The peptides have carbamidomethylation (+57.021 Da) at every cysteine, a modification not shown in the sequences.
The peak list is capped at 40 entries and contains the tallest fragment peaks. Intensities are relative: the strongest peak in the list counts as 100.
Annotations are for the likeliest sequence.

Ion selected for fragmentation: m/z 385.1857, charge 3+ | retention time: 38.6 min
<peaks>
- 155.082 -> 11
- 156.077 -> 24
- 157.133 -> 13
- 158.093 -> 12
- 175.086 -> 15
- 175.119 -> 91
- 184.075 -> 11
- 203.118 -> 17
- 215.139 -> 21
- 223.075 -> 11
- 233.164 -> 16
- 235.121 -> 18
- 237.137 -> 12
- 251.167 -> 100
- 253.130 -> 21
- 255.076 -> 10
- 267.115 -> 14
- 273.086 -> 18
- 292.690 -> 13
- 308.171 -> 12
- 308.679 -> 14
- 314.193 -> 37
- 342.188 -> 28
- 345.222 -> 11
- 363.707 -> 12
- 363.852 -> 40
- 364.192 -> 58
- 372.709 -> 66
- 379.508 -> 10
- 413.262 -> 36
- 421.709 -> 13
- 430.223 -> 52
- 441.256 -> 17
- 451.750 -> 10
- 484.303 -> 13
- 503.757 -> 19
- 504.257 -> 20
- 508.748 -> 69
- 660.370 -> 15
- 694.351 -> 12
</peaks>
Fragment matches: 175.119 -> y1 +R, 251.167 -> y4²⁺ +AVR, 308.679 -> y5²⁺ +D, 372.709 -> y6²⁺ +Q, 430.223 -> y7²⁺ +D, 503.757 -> y8²⁺ +F, 158.093 -> y1-NH3, 314.193 -> y2-NH3, 413.262 -> y3-NH3, 484.303 -> y4-NH3, 363.707 -> y6-H2O²⁺, 364.192 -> y6-NH3²⁺, 421.709 -> y7-NH3²⁺, 267.115 -> a2, 363.852 -> precursor-CH4SO³⁺, 379.508 -> precursor-NH3³⁺, 504.257 -> y8²⁺ 13C
Sequence: M[Oxidation]FDQDAVRR - very strong, 99%
PTMs: oxidation on M1; Calculated mass: 1152.5346 Da; Intensity explained: 60%; Backbone bonds with an ion: 6 of 8; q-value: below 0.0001; Protein: Ribosome-binding factor A (rbfA, Q5LLT6); Organism: Ruegeria pomeroyi; Observed mass: 1152.535 Da; Residues whose order the peaks leave open: A6-R8

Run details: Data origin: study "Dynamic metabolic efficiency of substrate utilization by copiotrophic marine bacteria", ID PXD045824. Organisms in this study: Alteromonas macleodii and Ruegeria pomeroyi DSS-3. The protease here was trypsin. Acquisition was done on Orbitrap Fusion.